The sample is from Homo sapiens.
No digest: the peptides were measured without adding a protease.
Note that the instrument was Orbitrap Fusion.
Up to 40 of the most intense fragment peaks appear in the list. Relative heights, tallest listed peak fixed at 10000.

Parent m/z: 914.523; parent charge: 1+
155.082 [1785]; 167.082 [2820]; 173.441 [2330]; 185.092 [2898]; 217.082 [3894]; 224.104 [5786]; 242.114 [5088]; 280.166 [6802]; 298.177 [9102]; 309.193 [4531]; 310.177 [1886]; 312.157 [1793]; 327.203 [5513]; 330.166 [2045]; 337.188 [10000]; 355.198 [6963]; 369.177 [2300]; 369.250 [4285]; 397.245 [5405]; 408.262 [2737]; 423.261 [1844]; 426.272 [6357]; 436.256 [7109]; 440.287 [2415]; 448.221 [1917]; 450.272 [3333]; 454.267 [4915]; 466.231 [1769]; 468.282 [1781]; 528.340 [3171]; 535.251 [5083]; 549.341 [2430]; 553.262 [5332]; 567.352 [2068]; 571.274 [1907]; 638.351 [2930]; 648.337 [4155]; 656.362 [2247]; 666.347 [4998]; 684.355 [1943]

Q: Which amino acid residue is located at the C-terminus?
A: L/I = leucine or isoleucine.

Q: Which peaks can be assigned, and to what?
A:
m/z 528.340: y5
m/z 217.082: b2
m/z 330.166: b3
m/z 571.274: b6
m/z 684.355: b7
m/z 567.352: y6-H2O
m/z 369.177: b4-H2O
m/z 466.231: b5-H2O
m/z 553.262: b6-H2O
m/z 666.347: b7-H2O
m/z 656.362: a7

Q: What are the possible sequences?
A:
1. SEIGPSLVI - 99%

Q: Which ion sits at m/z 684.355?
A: The ion b7 accounts for m/z 684.355: the first 7 residues (SEIGPSL), charge 1+.

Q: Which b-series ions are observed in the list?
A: b2, b3, b6 and b7.

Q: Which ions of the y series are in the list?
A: y5.